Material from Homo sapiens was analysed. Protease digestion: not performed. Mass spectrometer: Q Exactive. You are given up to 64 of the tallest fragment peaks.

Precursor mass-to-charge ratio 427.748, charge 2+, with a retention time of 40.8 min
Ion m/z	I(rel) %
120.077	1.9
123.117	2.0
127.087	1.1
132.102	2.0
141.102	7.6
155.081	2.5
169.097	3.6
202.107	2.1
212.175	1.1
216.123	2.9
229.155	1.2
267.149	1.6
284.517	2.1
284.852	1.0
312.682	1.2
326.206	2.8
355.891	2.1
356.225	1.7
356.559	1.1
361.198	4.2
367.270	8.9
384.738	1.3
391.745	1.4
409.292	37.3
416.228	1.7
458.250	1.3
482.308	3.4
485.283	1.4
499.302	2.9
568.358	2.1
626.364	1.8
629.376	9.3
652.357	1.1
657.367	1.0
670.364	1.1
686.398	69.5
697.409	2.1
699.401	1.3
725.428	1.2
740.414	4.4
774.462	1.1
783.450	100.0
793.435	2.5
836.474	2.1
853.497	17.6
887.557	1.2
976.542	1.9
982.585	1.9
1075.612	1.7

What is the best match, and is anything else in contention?
APGFRPPL
Estimated confidence: 0.99

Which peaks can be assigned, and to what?
783.450 -> y_7, 686.398 -> y_6, 629.376 -> y_5, 141.102 -> a_2, 361.198 -> int. GFR, 169.097 -> b_2, 482.308 -> y_4, 326.206 -> y_3, 155.081 -> int. PG, 132.102 -> y_1, 458.250 -> int. PGFR, 229.155 -> y_2, 652.357 -> int. PGFRPP, 127.087 -> int. PG-CO

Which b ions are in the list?
b2.

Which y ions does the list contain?
y1, y2, y3, y4, y5, y6 and y7.